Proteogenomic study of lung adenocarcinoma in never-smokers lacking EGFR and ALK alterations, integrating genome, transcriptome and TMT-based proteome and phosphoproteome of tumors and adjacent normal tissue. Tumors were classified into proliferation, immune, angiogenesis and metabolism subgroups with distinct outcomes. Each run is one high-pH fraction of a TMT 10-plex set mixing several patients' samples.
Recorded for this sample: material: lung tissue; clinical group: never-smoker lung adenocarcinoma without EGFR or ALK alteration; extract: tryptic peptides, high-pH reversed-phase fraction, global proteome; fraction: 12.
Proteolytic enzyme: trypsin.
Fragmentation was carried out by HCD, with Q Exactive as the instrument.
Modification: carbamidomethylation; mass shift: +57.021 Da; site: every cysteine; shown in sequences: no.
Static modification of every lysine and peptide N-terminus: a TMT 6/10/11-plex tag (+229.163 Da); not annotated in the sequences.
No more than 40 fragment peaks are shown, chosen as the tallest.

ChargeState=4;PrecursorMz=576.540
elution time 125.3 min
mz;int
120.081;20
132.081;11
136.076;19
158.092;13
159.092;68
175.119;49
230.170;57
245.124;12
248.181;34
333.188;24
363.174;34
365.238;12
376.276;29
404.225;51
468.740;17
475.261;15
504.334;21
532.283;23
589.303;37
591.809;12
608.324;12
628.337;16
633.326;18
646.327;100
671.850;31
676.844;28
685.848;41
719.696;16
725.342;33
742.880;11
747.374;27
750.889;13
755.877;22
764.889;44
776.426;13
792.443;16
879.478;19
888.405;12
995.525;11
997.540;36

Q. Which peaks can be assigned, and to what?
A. {"646.327": "y8", "159.092": "imm. W", "230.170": "tag ion", "404.225": "y4", "175.119": "y1", "685.848": "b10++", "589.303": "y7", "676.844": "b10-H2O++", "747.374": "y9", "333.188": "y3", "532.283": "y6", "120.081": "imm. F", "136.076": "imm. Y", "633.326": "b9-H2O++", "468.740": "b6++", "475.261": "y5", "158.092": "y1-NH3", "591.809": "b8++", "245.124": "y2-NH3"}

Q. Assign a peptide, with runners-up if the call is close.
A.
- SDQYGRVFTSWTGGGAAASR, probability 99%
Looks chimeric with: FGSSIASVR (2+), giving b4 608.324, y8 776.426, b6 792.443, b7 879.478